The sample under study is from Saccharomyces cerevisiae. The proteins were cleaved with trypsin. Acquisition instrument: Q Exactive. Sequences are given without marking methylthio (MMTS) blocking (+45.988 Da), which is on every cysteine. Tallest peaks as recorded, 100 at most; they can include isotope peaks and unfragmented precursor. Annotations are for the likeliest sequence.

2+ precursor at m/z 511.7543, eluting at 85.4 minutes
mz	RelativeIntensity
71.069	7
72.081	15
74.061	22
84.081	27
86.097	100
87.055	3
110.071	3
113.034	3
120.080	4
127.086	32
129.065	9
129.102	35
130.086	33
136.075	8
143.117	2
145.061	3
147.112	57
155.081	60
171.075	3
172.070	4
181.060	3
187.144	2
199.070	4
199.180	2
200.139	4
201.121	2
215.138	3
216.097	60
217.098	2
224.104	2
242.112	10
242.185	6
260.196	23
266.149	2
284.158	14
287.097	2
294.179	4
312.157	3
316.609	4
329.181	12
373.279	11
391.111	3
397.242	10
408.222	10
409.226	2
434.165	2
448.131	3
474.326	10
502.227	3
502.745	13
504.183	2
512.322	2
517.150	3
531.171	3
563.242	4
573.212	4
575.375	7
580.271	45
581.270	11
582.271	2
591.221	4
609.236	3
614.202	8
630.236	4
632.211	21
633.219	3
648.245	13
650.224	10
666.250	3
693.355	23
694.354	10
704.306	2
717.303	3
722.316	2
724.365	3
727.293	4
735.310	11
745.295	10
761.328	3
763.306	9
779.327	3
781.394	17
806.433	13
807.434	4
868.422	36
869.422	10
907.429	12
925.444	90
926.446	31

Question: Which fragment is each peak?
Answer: 147.112 = y1+ +K | 260.196 = y2+ +L | 373.279 = y3+ +L | 474.326 = y4+ +T | 575.375 = y5+ +T | 724.365 = y6+ +C | 781.394 = y7+ +G | 868.422 = y8+ +S | 925.444 = y9+ +G | 155.081 = b2+ +PG | 242.112 = b3+ +S | 448.131 = b5+ +GC | 650.224 = b7+ +TT | 763.306 = b8+ +L | 129.102 = y1-H2O+ | 130.086 = y1-NH3+ | 242.185 = y2-H2O+ | 907.429 = y9-H2O+ | 224.104 = b3-H2O+ | 531.171 = b6-H2O+ | 632.211 = b7-H2O+ | 745.295 = b8-H2O+ | 127.086 = a2+ | 735.310 = a8+ | 502.745 = prec-H2O++ | 145.061 = int GS | 187.144 = int TL-CO | 215.138 = int TL | 74.061 = imm. T | 84.081 = imm. K-NH3 | 86.097 = imm. L/I | 633.219 = b7-H2O+ isotope | 869.422 = y8+ isotope | 926.446 = y9+ isotope

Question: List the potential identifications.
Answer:
- PGSGCTTLLK, probability 99%

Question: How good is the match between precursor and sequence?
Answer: From the calculated m/z, 511.7541, an error of +0.4 ppm follows.

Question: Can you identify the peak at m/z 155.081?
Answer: The ion b2+ gives the peak at m/z 155.081; it corresponds to the first 2 residues (PG), charge 1+.

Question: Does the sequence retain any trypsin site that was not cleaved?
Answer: No, none.

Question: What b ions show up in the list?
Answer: b2, b3, b5, b7 and b8.